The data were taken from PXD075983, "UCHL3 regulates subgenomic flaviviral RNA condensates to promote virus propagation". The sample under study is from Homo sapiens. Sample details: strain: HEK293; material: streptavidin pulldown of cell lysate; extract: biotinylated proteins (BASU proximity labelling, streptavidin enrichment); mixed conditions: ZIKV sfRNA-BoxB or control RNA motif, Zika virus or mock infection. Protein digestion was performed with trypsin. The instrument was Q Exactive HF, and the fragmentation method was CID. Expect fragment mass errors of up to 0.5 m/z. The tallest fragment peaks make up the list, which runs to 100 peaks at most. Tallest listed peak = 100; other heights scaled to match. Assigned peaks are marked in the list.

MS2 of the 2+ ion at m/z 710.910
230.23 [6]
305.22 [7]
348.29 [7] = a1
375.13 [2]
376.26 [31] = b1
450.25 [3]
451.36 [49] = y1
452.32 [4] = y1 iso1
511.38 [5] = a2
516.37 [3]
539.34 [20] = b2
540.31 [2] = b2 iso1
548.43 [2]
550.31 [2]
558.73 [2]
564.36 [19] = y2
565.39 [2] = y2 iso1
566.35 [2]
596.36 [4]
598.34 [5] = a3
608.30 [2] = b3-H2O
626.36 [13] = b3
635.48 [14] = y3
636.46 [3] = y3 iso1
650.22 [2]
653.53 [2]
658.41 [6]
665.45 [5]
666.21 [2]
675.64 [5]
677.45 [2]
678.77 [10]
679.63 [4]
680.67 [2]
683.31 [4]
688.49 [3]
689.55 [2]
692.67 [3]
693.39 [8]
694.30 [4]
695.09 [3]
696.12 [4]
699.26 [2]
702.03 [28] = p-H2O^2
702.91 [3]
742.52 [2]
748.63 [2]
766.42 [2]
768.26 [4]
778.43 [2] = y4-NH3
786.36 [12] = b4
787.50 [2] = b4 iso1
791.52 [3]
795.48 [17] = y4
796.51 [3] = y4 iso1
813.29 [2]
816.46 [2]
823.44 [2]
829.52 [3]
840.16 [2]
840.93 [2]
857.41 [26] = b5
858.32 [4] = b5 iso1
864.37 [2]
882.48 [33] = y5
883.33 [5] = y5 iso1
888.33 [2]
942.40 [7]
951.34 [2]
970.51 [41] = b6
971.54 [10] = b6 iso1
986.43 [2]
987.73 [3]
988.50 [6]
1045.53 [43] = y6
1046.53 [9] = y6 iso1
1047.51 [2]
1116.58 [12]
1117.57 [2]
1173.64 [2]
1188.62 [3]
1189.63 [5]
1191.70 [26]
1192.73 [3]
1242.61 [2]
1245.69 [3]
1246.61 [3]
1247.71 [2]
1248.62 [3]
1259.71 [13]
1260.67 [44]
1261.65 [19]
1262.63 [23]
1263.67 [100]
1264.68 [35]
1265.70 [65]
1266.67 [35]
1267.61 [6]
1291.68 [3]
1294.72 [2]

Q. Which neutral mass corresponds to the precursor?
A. The value is 1419.805 Da, the product of (m/z − 1.00728) and 2.

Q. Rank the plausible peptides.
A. [TMTpro]-AYSC[Carbamidomethyl]ALK[TMTpro], probability 0.99

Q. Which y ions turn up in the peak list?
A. y1, y2, y3, y4, y5 and y6.

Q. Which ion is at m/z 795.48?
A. The ion at m/z 795.48 is y4, corresponding to the last 4 residues (CALK), charge 1+.

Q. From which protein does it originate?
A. WD repeat and HMG-box DNA-binding protein 1 (WDHD1, O75717), residues 57 to 63.